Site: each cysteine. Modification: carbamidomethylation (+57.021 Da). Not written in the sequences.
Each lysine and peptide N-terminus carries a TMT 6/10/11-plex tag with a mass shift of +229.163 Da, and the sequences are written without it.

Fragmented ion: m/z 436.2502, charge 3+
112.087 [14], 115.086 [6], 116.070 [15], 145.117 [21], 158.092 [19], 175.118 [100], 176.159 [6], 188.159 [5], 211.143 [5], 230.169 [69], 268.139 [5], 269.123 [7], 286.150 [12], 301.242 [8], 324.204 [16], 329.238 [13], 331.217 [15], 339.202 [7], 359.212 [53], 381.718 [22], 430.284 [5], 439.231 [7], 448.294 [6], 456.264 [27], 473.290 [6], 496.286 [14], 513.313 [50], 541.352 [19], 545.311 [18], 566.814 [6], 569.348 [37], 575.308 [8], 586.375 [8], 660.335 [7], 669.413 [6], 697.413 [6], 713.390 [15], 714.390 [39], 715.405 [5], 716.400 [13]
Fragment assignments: immonium R-NH3 112.087; y(1)-NH3 158.092; y(1) 175.118; intact tag 230.169; a(1) 301.242; y(3) 2+ 324.204; b(1) 329.238; y(4) 2+ 381.718; b(2) 430.284; y(5) 2+ 439.231; b(3) 545.311; b(6) 2+ 566.814; b(4) 660.335
Rank 1: VTDDKDR - 98%
Modified residues: only the fixed ones | Chemical formula: C49[13C]8H97N13[15N]2O19 | Calculated mass: 1305.7294 Da | Precursor mass error: -0.5 ppm | Intensity explained: 42% | Backbone bonds with an ion: 5 of 6 | Precursor neutral mass: 1305.729 Da

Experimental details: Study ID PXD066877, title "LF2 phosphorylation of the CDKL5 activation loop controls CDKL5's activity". Sampled organism(s): Chlamydomonas reinhardtii. Conditions of this sample: method: TMT 6-plex, Q Exactive Plus. Cleavage enzyme: trypsin. Tandem mass spectra were obtained by HCD.